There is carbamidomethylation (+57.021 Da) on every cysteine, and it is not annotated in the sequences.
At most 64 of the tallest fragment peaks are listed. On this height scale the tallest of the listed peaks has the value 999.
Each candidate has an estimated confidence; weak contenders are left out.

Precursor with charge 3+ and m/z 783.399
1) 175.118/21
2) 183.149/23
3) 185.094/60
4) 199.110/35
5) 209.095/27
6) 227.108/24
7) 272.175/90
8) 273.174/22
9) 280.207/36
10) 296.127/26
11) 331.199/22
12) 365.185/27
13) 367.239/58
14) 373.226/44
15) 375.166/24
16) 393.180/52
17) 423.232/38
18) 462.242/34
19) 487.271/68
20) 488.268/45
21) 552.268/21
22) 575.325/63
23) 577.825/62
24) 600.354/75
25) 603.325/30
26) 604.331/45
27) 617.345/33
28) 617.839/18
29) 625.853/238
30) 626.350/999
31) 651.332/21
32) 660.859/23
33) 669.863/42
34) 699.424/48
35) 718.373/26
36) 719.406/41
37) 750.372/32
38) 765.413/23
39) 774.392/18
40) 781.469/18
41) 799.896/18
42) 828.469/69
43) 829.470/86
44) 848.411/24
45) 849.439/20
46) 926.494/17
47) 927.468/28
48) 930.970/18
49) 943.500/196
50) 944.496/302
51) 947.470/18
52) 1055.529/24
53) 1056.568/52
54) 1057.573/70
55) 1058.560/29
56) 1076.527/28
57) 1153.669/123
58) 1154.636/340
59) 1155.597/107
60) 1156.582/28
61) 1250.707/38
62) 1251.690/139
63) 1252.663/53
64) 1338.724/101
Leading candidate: VPSGFYVGSYVHGAMQSPSLHK (90%)
Formula: C107H158N28O30S | Explained intensity: 4% | Source protein: Elongation factor Ts, mitochondrial (TSFM, P43897) | Neutral mass: 2347.175 Da
Annotated peaks:
  927.468 y8
  1055.529 y10 +GA
  799.896 y15++
  849.439 y16++ +V
  930.970 y17++ +Y
  1076.527 y20++ +SGF
  750.372 b7
  1156.582 b11

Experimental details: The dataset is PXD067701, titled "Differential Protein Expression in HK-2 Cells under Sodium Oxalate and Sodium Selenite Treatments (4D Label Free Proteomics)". Sample organism: Homo sapiens. Peptides were produced with trypsin as the protease. The spectra come from Q Exactive, and fragmentation was by HCD.